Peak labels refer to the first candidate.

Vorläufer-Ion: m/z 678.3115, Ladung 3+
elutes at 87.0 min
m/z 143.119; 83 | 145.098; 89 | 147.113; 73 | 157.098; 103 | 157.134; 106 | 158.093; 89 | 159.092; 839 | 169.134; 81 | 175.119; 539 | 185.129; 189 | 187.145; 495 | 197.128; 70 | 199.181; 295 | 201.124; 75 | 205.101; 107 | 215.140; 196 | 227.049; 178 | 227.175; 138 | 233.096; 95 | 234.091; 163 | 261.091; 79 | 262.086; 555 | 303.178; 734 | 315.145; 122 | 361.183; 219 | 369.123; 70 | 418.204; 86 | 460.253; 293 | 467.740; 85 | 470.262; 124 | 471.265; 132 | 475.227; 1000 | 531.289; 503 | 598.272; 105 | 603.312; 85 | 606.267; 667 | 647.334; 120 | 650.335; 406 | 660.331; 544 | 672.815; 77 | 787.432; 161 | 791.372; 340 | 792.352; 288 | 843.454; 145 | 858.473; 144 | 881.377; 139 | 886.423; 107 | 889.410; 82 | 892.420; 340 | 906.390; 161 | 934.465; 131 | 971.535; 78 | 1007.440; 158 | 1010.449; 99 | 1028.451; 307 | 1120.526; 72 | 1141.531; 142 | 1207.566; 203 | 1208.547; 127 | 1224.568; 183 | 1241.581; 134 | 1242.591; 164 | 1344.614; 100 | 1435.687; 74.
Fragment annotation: y1-NH3 at 158.093; imm W at 159.092; y1 at 175.119; LT-CO internal at 187.145; LT-H2O internal at 197.128; SL internal at 201.124; LT internal at 215.140; a2 at 234.091; b2 at 262.086; y3 at 303.178; WQ internal at 315.145; y4 at 418.204; y5 at 475.227; y6 at 606.267; y12(2+) at 672.815; y7 at 792.352; y15(2+) at 886.423; y8 at 906.390; y9 at 1007.440; y10 at 1120.526; y11 at 1207.566; b10 at 1241.581; b10 isotope at 1242.591; y12 at 1344.614
ID: TC(cam)WQIHSLTNWMGDAGR
Probability: 0.99
PTMs: carbamidomethylation on C2 | Formula: C87H129N27O26S2 | Theoretical neutral mass: 2031.9043 Da | Share of listed intensity explained: 51% | Neutral mass: 2031.913 Da

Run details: Source organism: Paracoccus denitrificans PD1222. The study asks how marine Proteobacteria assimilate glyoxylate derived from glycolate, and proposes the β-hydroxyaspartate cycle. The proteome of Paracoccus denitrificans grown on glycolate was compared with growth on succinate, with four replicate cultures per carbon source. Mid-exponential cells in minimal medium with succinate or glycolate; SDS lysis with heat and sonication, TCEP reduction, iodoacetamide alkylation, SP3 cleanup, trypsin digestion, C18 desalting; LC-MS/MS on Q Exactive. The sample: strain: PD1222; material: cells; time: mid-exponential phase; extract: SDS lysate, tryptic peptides (SP3). Proteins were proteolysed with trypsin. Acquisition instrument: Q Exactive.